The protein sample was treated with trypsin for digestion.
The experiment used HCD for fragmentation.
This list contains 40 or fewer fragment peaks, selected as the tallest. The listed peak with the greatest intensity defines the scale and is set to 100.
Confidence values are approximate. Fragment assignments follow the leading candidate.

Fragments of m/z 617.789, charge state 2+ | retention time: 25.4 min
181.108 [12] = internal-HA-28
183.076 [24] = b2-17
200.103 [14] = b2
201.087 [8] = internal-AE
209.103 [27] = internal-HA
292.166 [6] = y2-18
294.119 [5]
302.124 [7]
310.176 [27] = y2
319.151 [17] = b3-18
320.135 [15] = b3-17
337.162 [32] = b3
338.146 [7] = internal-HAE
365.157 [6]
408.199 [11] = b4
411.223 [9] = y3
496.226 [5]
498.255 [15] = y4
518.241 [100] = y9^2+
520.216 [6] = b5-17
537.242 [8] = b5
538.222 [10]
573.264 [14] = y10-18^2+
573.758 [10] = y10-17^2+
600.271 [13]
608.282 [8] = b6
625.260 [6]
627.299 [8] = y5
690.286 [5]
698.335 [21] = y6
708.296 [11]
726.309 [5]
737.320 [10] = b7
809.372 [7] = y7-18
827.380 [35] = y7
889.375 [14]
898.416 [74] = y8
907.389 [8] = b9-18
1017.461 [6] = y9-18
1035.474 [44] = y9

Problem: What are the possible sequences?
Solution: AQHAEAESTYK
Probability correct: 99%
Runners-up: n/a

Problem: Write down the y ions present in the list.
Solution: y2, y3, y4, y5, y6, y7, y8 and y9.

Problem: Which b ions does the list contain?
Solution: b2, b3, b4, b5, b6 and b7.

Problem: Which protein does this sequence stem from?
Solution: Protein translocase subunit SecA (secA, Q8KD18), residues 969 to 979.